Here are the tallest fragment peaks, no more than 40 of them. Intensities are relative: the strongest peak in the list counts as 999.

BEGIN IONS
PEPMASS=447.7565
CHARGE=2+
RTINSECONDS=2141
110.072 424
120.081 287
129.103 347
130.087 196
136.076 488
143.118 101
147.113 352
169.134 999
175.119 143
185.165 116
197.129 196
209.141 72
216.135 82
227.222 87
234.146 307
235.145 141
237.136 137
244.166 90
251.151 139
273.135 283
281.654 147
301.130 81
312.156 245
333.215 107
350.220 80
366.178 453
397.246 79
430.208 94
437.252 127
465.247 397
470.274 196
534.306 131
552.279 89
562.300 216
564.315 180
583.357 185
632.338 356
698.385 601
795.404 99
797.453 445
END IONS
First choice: PVDIHVSK [99%]
Molecular formula: C40H67N11O12; Monoisotopic mass: 893.4971 Da; Mass error: +1.5 ppm; Explained intensity: 71%; Cleavages seen: 7 of 7; Protein match: Signal peptidase complex subunit 3 (spcs3, Q6NWJ2); Residues: 38-45; Organism: Danio rerio; Observed mass: 893.498 Da; Cleavage: one end was not made by the enzyme
Peak annotations: 147.113 [y1+] | 234.146 [y2+] | 333.215 [y3+] | 470.274 [y4+] | 583.357 [y5+] | 698.385 [y6+] | 797.453 [y7+] | 197.129 [b2+] | 312.156 [b3+] | 562.300 [b5+] | 281.654 [b5++] | 129.103 [y1-H2O+] | 130.087 [y1-NH3+] | 216.135 [y2-H2O+] | 169.134 [a2+] | 534.306 [a5+] | 209.141 [internal HV-CO] | 237.136 [internal HV] | 251.151 [internal IH] | 350.220 [internal IHV] | 366.178 [internal DIH] | 437.252 [internal IHVS] | 465.247 [internal VDIH] | 110.072 [Imm-H]

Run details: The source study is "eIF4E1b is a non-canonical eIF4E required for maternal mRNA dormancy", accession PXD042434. Origin (species): Danio rerio. Proteolysis was carried out with trypsin. The fragmentation method was HCD.